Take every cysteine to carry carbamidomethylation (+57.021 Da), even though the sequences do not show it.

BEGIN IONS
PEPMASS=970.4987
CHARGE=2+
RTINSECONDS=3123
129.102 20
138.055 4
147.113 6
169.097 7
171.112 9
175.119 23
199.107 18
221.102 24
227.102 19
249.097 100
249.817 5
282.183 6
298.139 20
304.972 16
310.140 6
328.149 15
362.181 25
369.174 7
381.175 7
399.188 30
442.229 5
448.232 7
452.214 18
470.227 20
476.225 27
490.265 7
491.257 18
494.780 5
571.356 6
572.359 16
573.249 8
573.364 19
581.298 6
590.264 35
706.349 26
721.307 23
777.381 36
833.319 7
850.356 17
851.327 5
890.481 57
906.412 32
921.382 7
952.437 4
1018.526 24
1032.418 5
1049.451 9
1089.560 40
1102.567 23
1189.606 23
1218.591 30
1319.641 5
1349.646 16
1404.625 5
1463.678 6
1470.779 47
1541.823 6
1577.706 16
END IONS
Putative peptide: TPEAAPALSPDTLSVSQQK (99%)
Modified residues: none | Monoisotopic mass: 1938.9898 Da | Error: -3.6 ppm | Share of listed intensity explained: 34% | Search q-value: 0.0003 | Protein: Transport and Golgi organization protein 6 homolog (Tango6, Q8C3S2) | Protein's organism: Mus musculus | Stretches of unproven order: T1-P2, P6-L8, P10-D11, T12-V15, S16-Q18
Annotation:
129.10  y1-H2O
147.11  y1
171.11  a2
199.11  b2
282.18  int PAL
298.14  int PEA
310.14  b3-H2O
328.15  b3
369.17  int PEAA
381.18  b4-H2O
399.19  b4
442.23  a5
452.21  b5-H2O
470.23  b5
490.27  y4
890.48  y8
1102.57  y10
1189.61  y11
1470.78  y14
1541.82  y15

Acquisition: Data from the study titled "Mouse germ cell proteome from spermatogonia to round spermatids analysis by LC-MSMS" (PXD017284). Sample: Mus musculus. Experimental condition: material: male germ cells; fraction: fraction 2. enzyme=trypsin. These are HCD spectra acquired on Q Exactive HF.